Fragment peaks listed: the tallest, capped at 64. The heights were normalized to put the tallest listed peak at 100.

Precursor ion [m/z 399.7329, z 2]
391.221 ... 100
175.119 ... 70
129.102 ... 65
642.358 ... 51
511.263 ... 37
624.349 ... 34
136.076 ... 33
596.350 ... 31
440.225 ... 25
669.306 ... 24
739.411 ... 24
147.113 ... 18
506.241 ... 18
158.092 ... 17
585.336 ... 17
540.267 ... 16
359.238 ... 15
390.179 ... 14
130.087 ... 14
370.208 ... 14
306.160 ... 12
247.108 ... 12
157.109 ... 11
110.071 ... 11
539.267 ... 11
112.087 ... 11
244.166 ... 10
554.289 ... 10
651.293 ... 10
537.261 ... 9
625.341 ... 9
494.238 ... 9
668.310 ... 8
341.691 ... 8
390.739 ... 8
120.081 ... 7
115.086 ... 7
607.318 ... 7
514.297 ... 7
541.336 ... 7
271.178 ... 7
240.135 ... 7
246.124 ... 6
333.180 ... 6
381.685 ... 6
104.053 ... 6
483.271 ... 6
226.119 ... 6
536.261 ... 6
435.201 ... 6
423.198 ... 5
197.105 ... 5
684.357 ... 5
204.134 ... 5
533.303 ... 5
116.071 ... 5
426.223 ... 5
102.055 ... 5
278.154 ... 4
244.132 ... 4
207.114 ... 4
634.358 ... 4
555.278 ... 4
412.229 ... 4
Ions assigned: 175.119 y1, 359.238 y3, 585.336 y5, 642.358 y6, 440.225 b4, 511.263 b5, 624.349 b6, 157.109 y1-H2O, 158.092 y1-NH3, 271.178 y2-NH3, 197.105 b2-NH3, 423.198 b4-NH3, 494.238 b5-NH3, 607.318 b6-NH3, 412.229 a4, 483.271 a5, 596.350 a6, 391.221 parent-NH3++, 102.055 Imm-E, 112.087 Imm-R-NH3
Rank 1: RGPEALR 0.99
Elemental formula: C33H59N13O10 | Share of listed intensity explained: 49% | Bonds covered: 5 of 6 | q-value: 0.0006 | Species: Cellulophaga lytica | Residues whose order the peaks leave open: P3-E4

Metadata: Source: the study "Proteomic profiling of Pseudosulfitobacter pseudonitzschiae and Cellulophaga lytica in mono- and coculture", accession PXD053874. Species in the dataset: Cellulophaga lytica and Pseudosulfitobacter pseudonitzschiae. Sample conditions: material: cells from agar colonies; medium: RMAR agar (1.2% agar). The protease used was trypsin. Run on Orbitrap Exploris 480, fragmented with HCD.